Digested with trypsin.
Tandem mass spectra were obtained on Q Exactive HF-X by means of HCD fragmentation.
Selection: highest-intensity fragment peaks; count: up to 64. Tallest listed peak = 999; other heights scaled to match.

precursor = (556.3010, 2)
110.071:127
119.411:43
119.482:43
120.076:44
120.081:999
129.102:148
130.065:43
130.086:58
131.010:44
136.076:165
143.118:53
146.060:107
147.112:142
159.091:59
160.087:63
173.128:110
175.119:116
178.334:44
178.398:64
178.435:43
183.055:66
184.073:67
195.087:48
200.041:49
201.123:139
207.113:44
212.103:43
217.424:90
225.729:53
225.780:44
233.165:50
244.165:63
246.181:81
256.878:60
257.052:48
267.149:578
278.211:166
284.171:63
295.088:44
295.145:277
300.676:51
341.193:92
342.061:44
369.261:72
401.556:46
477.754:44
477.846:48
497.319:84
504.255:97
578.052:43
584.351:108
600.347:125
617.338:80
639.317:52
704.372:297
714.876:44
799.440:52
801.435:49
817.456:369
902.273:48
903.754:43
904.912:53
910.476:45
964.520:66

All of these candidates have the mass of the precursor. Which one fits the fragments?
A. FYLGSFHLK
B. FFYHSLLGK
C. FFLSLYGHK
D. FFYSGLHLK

C - FFLSLYGHK. Matches among the b and y ions: 2 for A, 4 for B, 9 for C and 4 for D.

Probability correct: 0.99
Peak assignments:
mz,ion
110.07,imm H
120.08,imm F
129.10,y1-H2O
130.09,y1-NH3
136.08,imm Y
147.11,y1
173.13,int LS-CO
195.09,int GH
201.12,int LS
267.15,a2
284.17,y2
295.15,b2
341.19,y3
504.26,y4
617.34,y5
704.37,y6
799.44,y7-H2O
817.46,y7
964.52,y8